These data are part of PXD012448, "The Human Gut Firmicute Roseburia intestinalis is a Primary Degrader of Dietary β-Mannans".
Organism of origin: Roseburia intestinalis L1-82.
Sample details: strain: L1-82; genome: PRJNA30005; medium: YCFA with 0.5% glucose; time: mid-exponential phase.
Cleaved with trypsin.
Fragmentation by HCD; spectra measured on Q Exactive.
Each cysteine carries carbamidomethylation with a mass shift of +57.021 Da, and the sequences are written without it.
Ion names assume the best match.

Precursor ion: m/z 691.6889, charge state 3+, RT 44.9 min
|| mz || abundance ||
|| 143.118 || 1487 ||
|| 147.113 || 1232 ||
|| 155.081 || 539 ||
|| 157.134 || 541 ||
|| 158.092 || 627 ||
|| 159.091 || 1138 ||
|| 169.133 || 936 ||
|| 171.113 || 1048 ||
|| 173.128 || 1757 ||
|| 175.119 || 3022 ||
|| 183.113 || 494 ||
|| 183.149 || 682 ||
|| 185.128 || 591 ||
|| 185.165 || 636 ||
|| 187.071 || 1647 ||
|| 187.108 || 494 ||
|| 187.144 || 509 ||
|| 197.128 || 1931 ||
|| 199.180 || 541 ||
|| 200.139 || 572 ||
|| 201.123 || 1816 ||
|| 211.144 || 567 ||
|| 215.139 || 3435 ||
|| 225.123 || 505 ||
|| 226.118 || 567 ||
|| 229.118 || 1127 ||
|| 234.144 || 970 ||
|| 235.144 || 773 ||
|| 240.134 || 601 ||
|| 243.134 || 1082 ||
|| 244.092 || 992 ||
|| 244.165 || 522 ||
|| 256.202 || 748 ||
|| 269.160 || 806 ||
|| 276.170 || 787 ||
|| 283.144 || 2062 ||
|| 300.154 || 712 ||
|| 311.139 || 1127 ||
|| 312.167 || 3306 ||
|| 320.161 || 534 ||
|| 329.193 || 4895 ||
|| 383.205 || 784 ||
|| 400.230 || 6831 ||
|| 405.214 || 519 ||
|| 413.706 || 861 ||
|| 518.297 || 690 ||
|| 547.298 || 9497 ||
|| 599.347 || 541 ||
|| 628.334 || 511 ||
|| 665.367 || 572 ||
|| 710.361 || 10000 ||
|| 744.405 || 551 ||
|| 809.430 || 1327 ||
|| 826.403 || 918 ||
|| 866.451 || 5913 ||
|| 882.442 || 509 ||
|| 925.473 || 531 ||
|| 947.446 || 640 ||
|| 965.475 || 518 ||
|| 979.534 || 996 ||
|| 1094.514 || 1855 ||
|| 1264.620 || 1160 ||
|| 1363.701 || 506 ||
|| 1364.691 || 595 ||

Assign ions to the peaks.
y1+ +R (175.119), y3+ +PG (329.193), y4+ +A (400.230), y5+ +F (547.298), y6+ +Y (710.361), y7+ +V (809.430), y8+ +G (866.451), y9+ +I (979.534), b2+ +FK (276.170), b3+ +E (405.214), b4+ +L (518.297), b5+ +F (665.367), b9+ (965.475), b10+ +E (1094.514), b12+ +IG (1264.620), y1-NH3+ (158.092), y3-NH3+ (312.167), y4-NH3+ (383.205), y16-NH3++ (826.403), internal-IG-CO (143.118), internal-PG (155.081), internal-IG (171.113), internal-GE (187.071), internal-EL-CO (215.139), internal-EL-H2O (225.123), internal-APG (226.118), internal-EL (243.134), internal-GGE (244.092), internal-YF-CO (283.144), internal-GEI (300.154), internal-YF (311.139), internal-GVY (320.161)

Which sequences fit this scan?
FKELFGGEGEIGVYFAPGR
Estimated probability: 99%
Alternatives: none close

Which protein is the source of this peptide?
Galactokinase (galK, C7GE29), residues 10 to 28.